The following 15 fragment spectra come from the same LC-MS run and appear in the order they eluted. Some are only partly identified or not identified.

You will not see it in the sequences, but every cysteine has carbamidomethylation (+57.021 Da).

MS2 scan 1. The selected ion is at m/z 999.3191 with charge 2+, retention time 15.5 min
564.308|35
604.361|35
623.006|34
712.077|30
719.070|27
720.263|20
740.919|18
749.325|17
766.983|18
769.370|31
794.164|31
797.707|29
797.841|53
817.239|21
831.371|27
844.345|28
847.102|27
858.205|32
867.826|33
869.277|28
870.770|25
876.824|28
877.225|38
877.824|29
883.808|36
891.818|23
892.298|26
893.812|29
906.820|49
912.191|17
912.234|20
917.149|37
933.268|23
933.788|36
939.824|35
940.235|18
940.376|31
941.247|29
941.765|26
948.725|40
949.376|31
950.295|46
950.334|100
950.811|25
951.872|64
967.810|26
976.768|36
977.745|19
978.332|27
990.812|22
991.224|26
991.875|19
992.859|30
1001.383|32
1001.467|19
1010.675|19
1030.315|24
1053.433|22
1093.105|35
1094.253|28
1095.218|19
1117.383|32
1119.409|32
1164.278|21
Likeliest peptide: unknown

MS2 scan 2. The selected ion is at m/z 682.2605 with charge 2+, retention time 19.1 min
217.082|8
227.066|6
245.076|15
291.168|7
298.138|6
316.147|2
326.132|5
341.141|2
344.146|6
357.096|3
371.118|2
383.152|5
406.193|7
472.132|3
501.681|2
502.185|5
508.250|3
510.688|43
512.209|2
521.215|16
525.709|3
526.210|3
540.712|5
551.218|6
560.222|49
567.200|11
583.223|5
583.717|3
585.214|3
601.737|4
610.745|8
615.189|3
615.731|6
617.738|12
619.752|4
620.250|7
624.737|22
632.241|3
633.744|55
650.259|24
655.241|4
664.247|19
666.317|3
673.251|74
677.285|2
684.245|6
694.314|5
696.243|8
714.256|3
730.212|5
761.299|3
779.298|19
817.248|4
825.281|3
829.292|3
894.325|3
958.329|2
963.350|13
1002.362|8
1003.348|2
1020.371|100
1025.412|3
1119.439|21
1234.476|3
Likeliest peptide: no reliable match

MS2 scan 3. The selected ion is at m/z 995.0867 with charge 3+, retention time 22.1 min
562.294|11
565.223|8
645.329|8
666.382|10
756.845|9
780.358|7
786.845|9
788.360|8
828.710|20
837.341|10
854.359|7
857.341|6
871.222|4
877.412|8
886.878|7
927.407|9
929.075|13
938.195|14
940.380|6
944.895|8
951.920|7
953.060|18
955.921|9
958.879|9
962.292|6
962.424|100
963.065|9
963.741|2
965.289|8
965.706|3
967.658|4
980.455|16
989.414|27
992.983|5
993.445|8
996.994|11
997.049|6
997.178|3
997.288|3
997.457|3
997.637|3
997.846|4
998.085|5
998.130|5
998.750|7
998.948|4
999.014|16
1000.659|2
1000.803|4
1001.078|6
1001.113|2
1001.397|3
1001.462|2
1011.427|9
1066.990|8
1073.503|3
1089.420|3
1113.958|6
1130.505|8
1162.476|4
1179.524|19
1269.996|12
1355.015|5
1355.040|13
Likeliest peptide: none found

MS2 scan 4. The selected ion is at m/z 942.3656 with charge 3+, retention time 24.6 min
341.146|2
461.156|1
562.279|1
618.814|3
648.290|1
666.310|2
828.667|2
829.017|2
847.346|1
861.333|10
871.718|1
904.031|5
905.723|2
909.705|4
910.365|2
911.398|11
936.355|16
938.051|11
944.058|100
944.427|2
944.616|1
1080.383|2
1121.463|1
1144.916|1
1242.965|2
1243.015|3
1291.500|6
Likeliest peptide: not identified

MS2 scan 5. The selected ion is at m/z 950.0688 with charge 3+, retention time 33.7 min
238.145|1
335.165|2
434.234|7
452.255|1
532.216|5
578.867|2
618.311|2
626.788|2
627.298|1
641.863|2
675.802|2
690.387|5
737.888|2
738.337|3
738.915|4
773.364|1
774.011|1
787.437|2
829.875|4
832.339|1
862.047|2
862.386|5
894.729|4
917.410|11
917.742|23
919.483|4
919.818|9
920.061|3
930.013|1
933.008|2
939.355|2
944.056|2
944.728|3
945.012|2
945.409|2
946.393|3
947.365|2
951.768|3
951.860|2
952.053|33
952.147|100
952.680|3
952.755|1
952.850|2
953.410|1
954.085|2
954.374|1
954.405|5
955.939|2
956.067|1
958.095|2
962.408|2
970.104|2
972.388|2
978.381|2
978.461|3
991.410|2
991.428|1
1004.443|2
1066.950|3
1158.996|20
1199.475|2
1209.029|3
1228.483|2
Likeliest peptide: S(+79.97)PPAVPSPPSSTDHSSHFSNFNDNSR
Probability: 60%
Other candidates: something else 40%
Fragment ions:
238.145|1 <unknown>
335.165|2 <b4-H3PO4>
434.234|7 <b5-H3PO4>
452.255|1 <unknown>
532.216|5 <b5>
578.867|2 <unknown>
618.311|2 <unknown>
626.788|2 <unknown>
627.298|1 <unknown>
641.863|2 <unknown>
675.802|2 <unknown>
690.387|5 <unknown>
737.888|2 <unknown>
738.337|3 <unknown>
738.915|4 <unknown>
773.364|1 <unknown>
774.011|1 <unknown>
787.437|2 <unknown>
829.875|4 <unknown>
832.339|1 <y14++>
862.047|2 <y24+++>
862.386|5 <y24+++ isotope>
894.729|4 <unknown>
917.410|11 <prec-H3PO4+++>
917.742|23 <prec-H3PO4+++ isotope>
919.483|4 <unknown>
919.818|9 <unknown>
920.061|3 <unknown>
930.013|1 <unknown>
933.008|2 <unknown>
939.355|2 <unknown>
944.056|2 <prec-H2O+++>
944.728|3 <unknown>
945.012|2 <unknown>
945.409|2 <unknown>
946.393|3 <unknown>
947.365|2 <unknown>
951.768|3 <unknown>
951.860|2 <unknown>
952.053|33 <unknown>
952.147|100 <unknown>
952.680|3 <unknown>
952.755|1 <unknown>
952.850|2 <unknown>
953.410|1 <y8>
954.085|2 <unknown>
954.374|1 <unknown>
954.405|5 <unknown>
955.939|2 <unknown>
956.067|1 <unknown>
958.095|2 <unknown>
962.408|2 <unknown>
970.104|2 <unknown>
972.388|2 <unknown>
978.381|2 <unknown>
978.461|3 <unknown>
991.410|2 <unknown>
991.428|1 <unknown>
1004.443|2 <unknown>
1066.950|3 <y19++>
1158.996|20 <y21++>
1199.475|2 <unknown>
1209.029|3 <unknown>
1228.483|2 <b23-NH3++>

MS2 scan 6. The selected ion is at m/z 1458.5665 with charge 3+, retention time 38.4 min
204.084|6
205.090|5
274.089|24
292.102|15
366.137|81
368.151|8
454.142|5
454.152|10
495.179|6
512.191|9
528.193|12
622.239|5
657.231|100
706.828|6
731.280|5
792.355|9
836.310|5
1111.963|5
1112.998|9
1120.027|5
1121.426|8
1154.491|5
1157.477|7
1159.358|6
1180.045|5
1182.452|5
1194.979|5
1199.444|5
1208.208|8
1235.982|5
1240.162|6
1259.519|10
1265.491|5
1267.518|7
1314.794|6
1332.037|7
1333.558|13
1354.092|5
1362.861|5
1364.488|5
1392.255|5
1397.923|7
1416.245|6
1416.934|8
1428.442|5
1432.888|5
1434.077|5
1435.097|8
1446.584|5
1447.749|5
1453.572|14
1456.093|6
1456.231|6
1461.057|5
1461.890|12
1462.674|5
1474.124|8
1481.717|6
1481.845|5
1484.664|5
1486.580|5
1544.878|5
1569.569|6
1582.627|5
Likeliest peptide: none found

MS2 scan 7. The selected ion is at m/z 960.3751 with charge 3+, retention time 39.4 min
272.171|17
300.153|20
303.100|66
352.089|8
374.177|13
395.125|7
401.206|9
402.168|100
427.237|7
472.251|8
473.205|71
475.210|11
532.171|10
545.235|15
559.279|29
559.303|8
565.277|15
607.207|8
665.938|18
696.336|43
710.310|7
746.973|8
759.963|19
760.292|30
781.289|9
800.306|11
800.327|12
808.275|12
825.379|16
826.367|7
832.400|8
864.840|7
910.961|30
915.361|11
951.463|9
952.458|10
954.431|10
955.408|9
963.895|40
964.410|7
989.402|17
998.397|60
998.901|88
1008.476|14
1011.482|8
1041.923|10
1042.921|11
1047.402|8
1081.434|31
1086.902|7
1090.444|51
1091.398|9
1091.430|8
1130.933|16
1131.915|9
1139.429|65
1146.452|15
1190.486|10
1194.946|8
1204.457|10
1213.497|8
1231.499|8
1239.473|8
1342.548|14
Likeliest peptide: unidentified

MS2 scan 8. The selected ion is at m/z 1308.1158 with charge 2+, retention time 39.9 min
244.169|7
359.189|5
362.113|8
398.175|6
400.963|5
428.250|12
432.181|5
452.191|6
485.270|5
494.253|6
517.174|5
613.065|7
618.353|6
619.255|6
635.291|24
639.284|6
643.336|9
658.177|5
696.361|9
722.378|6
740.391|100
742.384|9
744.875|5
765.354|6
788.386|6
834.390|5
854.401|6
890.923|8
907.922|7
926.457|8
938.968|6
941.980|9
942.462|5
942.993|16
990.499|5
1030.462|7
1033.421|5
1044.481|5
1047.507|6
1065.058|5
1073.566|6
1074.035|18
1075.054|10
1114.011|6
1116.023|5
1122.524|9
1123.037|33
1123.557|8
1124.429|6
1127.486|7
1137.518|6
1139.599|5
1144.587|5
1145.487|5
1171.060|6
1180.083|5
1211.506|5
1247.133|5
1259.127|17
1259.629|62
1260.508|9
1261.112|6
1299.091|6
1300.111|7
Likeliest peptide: unidentified

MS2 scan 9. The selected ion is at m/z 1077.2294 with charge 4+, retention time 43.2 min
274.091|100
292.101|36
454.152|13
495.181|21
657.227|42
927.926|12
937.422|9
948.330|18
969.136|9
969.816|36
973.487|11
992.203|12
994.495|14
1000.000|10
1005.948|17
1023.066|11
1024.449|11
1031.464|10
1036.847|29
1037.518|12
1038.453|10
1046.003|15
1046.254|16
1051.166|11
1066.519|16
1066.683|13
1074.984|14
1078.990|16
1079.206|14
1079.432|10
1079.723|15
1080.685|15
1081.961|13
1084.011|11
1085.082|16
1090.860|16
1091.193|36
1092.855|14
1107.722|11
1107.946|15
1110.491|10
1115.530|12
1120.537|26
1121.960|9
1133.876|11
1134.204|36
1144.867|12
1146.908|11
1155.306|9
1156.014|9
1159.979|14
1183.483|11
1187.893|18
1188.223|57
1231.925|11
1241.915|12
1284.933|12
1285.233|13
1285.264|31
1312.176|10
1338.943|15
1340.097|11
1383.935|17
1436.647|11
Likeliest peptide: no reliable match

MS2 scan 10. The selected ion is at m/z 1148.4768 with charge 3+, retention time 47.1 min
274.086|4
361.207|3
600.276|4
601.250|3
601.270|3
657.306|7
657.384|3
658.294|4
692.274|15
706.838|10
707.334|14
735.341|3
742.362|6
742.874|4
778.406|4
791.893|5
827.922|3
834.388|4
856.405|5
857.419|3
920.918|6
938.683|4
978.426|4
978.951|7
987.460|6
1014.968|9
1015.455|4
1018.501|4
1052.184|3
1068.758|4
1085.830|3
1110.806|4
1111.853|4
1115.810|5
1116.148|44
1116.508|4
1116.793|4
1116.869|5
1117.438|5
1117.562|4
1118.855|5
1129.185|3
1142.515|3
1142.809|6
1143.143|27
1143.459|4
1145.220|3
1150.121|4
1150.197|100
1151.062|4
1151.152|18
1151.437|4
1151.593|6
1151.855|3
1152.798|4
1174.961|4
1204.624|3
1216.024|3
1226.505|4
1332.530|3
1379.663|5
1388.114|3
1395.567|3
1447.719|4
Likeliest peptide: unknown

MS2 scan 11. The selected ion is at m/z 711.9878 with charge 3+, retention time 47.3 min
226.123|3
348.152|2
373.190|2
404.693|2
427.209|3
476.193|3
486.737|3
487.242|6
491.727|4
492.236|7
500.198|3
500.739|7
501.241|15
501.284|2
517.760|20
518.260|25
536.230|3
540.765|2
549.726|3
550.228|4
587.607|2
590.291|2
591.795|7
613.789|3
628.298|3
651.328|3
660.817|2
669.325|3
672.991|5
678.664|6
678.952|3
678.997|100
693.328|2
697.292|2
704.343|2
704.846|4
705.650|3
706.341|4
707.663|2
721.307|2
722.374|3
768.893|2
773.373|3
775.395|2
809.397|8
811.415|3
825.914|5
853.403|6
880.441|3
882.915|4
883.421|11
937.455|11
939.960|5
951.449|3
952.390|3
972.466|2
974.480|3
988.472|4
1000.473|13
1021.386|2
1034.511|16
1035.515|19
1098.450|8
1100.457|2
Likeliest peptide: NRSHRHGAGS(+79.97)GCLGTMEVK
Probability: 40%
Other candidates: NRSHRHGAGSGCLGT(+79.97)MEVK 20%; something else 40%
Fragment ions for the leading candidate:
226.123|3 <unknown>
348.152|2 <unknown>
373.190|2 <unknown>
404.693|2 <unknown>
427.209|3 <unknown>
476.193|3 <unknown>
486.737|3 <unknown>
487.242|6 <b9++>
491.727|4 <unknown>
492.236|7 <unknown>
500.198|3 <unknown>
500.739|7 <unknown>
501.241|15 <unknown>
501.284|2 <unknown>
517.760|20 <unknown>
518.260|25 <unknown>
536.230|3 <unknown>
540.765|2 <unknown>
549.726|3 <unknown>
550.228|4 <unknown>
587.607|2 <unknown>
590.291|2 <y5-NH3>
591.795|7 <unknown>
613.789|3 <unknown>
628.298|3 <unknown>
651.328|3 <unknown>
660.817|2 <unknown>
669.325|3 <unknown>
672.991|5 <unknown>
678.664|6 <unknown>
678.952|3 <unknown>
678.997|100 <unknown>
693.328|2 <y14-H3PO4++>
697.292|2 <unknown>
704.343|2 <unknown>
704.846|4 <unknown>
705.650|3 <unknown>
706.341|4 <unknown>
707.663|2 <unknown>
721.307|2 <unknown>
722.374|3 <unknown>
768.893|2 <unknown>
773.373|3 <unknown>
775.395|2 <unknown>
809.397|8 <unknown>
811.415|3 <unknown>
825.914|5 <unknown>
853.403|6 <unknown>
880.441|3 <unknown>
882.915|4 <unknown>
883.421|11 <y17-H3PO4++>
937.455|11 <y8>
939.960|5 <unknown>
951.449|3 <unknown>
952.390|3 <unknown>
972.466|2 <unknown>
974.480|3 <unknown>
988.472|4 <unknown>
1000.473|13 <unknown>
1021.386|2 <unknown>
1034.511|16 <unknown>
1035.515|19 <unknown>
1098.450|8 <unknown>
1100.457|2 <unknown>

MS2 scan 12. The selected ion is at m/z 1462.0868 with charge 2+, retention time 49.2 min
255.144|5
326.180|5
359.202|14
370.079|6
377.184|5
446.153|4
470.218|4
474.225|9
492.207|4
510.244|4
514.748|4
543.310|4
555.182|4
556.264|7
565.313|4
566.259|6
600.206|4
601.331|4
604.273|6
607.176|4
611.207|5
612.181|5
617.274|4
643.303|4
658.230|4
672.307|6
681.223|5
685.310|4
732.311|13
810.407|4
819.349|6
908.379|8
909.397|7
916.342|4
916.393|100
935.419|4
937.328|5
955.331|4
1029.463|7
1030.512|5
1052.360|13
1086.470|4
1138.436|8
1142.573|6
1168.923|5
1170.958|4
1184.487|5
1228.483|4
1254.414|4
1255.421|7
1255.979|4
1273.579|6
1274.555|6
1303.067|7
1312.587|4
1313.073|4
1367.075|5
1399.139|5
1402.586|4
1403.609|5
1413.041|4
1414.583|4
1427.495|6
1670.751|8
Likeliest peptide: no confident match

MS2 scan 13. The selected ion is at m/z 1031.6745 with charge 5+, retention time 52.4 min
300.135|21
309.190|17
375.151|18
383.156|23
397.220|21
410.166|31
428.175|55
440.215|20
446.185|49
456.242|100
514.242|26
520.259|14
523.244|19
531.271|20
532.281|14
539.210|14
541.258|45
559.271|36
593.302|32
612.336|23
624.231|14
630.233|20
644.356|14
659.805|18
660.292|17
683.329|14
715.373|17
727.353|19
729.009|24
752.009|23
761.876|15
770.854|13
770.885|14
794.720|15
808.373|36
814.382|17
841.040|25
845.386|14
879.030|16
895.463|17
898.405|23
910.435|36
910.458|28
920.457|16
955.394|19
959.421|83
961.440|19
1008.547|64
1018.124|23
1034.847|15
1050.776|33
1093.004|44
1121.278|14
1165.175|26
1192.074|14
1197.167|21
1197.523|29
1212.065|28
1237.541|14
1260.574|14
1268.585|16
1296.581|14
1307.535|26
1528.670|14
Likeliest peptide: no confident match

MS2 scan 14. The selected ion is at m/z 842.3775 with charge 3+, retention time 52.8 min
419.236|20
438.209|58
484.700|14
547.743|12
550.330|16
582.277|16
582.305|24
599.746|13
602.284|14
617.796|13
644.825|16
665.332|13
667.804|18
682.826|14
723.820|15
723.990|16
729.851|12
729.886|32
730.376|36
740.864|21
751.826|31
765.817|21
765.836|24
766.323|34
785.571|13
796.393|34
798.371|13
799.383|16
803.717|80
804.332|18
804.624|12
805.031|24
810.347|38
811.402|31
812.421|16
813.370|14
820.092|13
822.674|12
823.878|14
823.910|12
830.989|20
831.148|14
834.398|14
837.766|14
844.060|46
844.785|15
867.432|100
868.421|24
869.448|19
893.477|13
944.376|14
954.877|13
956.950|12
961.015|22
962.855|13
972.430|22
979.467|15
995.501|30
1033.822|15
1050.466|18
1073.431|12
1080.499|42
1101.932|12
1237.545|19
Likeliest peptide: unassigned

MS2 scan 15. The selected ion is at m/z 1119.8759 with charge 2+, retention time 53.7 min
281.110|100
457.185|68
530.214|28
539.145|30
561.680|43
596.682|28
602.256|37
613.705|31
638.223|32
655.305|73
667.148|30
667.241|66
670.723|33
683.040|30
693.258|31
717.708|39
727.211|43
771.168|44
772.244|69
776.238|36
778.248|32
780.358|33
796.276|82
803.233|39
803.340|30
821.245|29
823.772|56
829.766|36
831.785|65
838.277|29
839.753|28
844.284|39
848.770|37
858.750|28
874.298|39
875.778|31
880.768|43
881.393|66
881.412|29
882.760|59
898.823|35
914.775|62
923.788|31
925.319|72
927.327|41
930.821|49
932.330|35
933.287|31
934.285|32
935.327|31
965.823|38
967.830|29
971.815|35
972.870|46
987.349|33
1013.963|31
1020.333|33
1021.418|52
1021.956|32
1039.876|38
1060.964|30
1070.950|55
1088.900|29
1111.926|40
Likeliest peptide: unidentified

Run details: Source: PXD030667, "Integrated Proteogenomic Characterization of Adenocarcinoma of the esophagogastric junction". Sampled organism(s): Homo sapiens. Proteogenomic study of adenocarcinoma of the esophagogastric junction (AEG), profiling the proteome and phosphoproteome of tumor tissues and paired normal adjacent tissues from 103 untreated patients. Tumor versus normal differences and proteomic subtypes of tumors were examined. Digest: trypsin. Measured on autoflex.